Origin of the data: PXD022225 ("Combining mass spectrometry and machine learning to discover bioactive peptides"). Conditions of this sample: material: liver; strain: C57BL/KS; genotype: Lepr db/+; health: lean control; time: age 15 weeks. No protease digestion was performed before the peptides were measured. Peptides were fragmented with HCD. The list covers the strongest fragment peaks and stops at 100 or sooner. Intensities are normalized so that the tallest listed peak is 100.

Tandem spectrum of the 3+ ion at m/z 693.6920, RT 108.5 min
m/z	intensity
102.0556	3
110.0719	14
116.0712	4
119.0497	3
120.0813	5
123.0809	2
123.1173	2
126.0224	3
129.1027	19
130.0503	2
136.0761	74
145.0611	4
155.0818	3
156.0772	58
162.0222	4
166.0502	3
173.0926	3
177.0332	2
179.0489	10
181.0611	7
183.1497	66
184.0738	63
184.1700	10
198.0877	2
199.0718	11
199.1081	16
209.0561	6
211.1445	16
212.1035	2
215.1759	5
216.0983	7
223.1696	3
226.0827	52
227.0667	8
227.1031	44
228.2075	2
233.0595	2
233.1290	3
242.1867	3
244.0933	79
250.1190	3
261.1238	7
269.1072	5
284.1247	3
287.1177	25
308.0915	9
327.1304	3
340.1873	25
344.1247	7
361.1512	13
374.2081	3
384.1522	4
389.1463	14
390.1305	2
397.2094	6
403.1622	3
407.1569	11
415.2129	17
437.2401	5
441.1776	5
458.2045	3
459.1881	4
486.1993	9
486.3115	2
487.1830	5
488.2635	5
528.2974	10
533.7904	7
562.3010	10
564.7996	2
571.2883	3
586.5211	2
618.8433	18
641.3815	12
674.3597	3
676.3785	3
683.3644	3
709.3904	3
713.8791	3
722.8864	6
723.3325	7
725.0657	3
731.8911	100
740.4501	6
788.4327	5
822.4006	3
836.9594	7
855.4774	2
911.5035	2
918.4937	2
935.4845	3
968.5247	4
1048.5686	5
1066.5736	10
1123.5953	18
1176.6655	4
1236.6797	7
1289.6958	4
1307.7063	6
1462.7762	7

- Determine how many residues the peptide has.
  18 residues in total.

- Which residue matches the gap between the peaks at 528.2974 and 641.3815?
  The spacing of 113.0841 matches leucine or isoleucine (L/I), whose residue mass is 113.0841.

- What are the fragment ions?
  {"731.89": "y13++", "244.09": "b2", "136.08": "Imm-Y", "183.15": "int(PI-CO)", "156.08": "y1", "226.08": "b2-H2O", "227.10": "int(PE)", "340.19": "int(IPE)", "287.12": "y2", "618.84": "y11++", "1123.60": "y10", "415.21": "y3", "211.14": "int(PI)", "199.11": "int(PE-CO)", "389.15": "b3-H2O", "110.07": "Imm-H", "641.38": "y5", "407.16": "b3", "1066.57": "y9", "528.30": "y4", "562.30": "y10++", "486.20": "b4-H2O", "227.07": "b2-NH3", "836.96": "y15++", "1236.68": "y11", "216.10": "a2", "261.12": "int(YP)", "533.79": "y9++", "1462.78": "y13", "722.89": "y13-H2O++", "740.45": "y6", "397.21": "int(PELG)", "269.11": "y2-H2O", "788.43": "y14++", "1048.57": "y9-H2O", "487.18": "b4-NH3", "437.24": "int(PIPE)", "384.15": "int(GPND)", "374.21": "int(YPI)", "327.13": "int(PND)", "683.36": "y12++", "102.06": "a1", "674.36": "y12-H2O++", "242.19": "int(LK)", "155.08": "int(GP)", "233.13": "int(YP-CO)", "486.31": "int(LLKM)", "390.13": "b3-NH3", "918.49": "y16++", "855.48": "y7", "212.10": "int(PN)"}

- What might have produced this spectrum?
  ENYPIPELGPNDVLLKMH
Confidence: 99%